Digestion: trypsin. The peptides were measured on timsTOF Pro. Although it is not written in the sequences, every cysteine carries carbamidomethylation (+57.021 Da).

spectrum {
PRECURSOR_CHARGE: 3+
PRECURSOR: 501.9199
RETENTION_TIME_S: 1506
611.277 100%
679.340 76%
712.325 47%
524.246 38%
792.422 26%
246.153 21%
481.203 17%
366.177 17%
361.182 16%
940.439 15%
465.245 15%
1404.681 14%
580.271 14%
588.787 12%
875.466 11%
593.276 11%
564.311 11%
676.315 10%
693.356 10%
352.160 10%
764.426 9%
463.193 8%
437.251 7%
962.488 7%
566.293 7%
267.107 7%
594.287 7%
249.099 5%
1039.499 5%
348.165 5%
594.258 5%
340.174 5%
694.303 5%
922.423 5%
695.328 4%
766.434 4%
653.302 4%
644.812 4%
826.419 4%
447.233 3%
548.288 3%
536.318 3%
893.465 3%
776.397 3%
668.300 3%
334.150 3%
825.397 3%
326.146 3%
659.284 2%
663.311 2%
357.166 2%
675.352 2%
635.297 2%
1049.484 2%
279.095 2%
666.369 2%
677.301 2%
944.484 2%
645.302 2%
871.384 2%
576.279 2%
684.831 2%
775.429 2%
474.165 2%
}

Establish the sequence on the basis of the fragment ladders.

Precursor record: m/z 501.9199 | charge 3+ | neutral mass 1502.738 Da.

Beginning at water plus a proton (19.018), read the y ions from the C-terminus:
y2 246.153: +227.135 = a gap, perhaps A + R, or L/I + N, or Q + V
y3 361.182: +115.029 = D
y4 524.246: +163.064 = Y
y5 611.277: +87.031 = S
y6 712.325: +101.048 = T
y7 825.397: +113.072 = L/I
y8 940.439: +115.042 = D
y9 1039.499: +99.060 = V
y? 1404.681: +365.182 = an open gap
From the final y ion to the whole peptide (MH+): 99.06 = V

b-ion ladder, read starting at the N-terminus, from a single proton (1.007):
b? 465.245: +464.238 = an open gap
b? 564.311: +99.066 = V
b? 679.340: +115.029 = D
b? 792.422: +113.082 = L/I
b? 893.465: +101.043 = T

Reading, N- to C-terminus: V[365.182 Da]VDLTSYD[227.135 Da] (unresolved stretches are given as masses). Mass does not tell L from I, so L stands for either.

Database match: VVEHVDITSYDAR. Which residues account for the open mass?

365.182 = VEH (calculated 365.170)
227.135 = AR (calculated 227.138)
Whole peptide: calculated 1502.737 Da, measured 1502.738.

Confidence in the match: 99%
Annotation: [(246.153, "y(2)"), (361.182, "y(3)"), (524.246, "y(4)"), (611.277, "y(5)"), (712.325, "y(6)"), (825.397, "y(7)"), (940.439, "y(8)"), (1039.499, "y(9)"), (588.787, "y(10)++"), (653.302, "y(11)++"), (1404.681, "y(12)"), (465.245, "b(4)"), (564.311, "b(5)"), (679.340, "b(6)"), (340.174, "b(6)++"), (792.422, "b(7)"), (893.465, "b(8)"), (447.233, "b(8)++"), (593.276, "y(5)-H2O"), (594.258, "y(5)-NH3"), (694.303, "y(6)-H2O"), (922.423, "y(8)-H2O"), (580.271, "y(10)-NH3++"), (875.466, "b(8)-H2O"), (962.488, "b(9)-H2O"), (437.251, "a(4)"), (536.318, "a(5)"), (764.426, "a(7)"), (249.099, "internal EH-H2O"), (267.107, "internal EH"), (279.095, "internal YD"), (348.165, "internal VEH-H2O"), (352.160, "internal HVD"), (366.177, "internal VEH"), (481.203, "internal EHVD")]